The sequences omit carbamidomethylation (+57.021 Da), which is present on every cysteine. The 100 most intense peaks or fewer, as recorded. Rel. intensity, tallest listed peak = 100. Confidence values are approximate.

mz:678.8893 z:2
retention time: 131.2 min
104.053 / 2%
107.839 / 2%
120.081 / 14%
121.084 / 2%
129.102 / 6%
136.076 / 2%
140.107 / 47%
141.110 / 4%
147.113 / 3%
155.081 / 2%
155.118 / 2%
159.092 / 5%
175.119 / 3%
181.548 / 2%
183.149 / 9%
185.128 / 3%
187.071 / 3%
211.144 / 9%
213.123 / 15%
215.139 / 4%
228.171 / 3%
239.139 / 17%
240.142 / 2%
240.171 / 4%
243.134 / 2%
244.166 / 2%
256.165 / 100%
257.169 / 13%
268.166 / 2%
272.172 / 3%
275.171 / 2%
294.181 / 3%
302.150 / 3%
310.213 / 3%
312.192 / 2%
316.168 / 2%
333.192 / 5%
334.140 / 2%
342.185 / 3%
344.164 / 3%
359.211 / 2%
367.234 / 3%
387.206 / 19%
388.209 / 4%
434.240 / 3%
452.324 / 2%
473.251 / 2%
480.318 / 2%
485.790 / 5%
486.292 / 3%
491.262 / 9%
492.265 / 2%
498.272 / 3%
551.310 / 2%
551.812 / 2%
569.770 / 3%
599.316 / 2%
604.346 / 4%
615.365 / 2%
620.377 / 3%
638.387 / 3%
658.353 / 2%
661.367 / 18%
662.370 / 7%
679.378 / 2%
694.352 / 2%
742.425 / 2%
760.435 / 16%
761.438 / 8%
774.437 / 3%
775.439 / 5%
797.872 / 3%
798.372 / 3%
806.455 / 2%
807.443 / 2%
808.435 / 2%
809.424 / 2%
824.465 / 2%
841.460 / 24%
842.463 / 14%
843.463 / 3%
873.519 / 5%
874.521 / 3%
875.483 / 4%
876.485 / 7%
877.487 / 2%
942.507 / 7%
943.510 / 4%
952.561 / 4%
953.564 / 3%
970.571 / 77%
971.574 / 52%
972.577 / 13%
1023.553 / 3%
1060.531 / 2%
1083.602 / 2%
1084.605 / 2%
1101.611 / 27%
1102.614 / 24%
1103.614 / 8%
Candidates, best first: {"AK(+56.03)MPIVGLGTWK": "probable"}
Modified residues: propionylation on K2; Chemical formula: C64H105N15O15S; Calculated monoisotopic mass: 1355.7635 Da; Precursor mass error: +0.4 ppm; Bonds covered: 10 of 11
Annotated peaks: b2+ (256.165) | y9+ (970.571) | y9+ 13C (971.574) | y10+ (1101.611) | y10+ 13C (1102.614) | b3+ (387.206) | y6+ (661.367) | b2-NH3+ (239.139) | y7+ (760.435) | y9+ 13C2 (972.577) | b2+ 13C (257.169) | y4+ (491.262) | internal-PI (211.144) | internal-PI-CO (183.149) | y7+ 13C (761.438) | y10+ 13C2 (1103.614) | y6+ 13C (662.370) | y1-H2O+ (129.102) | y9++ (485.790) | Imm-W (159.092) | y8+ (873.519) | y2+ (333.192) | y9-H2O+ (952.561) | y5+ (604.346) | b3+ 13C (388.209) | y9++ 13C (486.292) | internal-PIV (310.213) | y9-H2O+ 13C (953.564) | y1+ (147.113) | internal-MPI (342.185) | a2+ (228.171) | internal-PIVG (367.234) | y8+ 13C (874.521) | y3+ (434.240) | y10++ (551.310) | y4+ 13C (492.265) | internal-PIVGL (480.318) | y4-H2O+ (473.251) | y10-H2O+ 13C (1084.605) | y10++ 13C (551.812) | y10-H2O+ (1083.602) | y2-NH3+ (316.168) | Imm-M (104.053) | b2-NH3+ 13C (240.142) | a3+ (359.211) | y7-H2O+ (742.425)

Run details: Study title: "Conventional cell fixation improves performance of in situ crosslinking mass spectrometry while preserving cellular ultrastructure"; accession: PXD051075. The study's record names Escherichia coli and Homo sapiens. Recorded for this sample: strain: A549; material: cells; treatment: no fixation; dose: 1 mM labeling reagent; time: 30 min labeling; medium: Ham's F-12K with 10% FBS. Enzymatic digestion was performed using trypsin. How were the spectra acquired? On Orbitrap Eclipse, using HCD.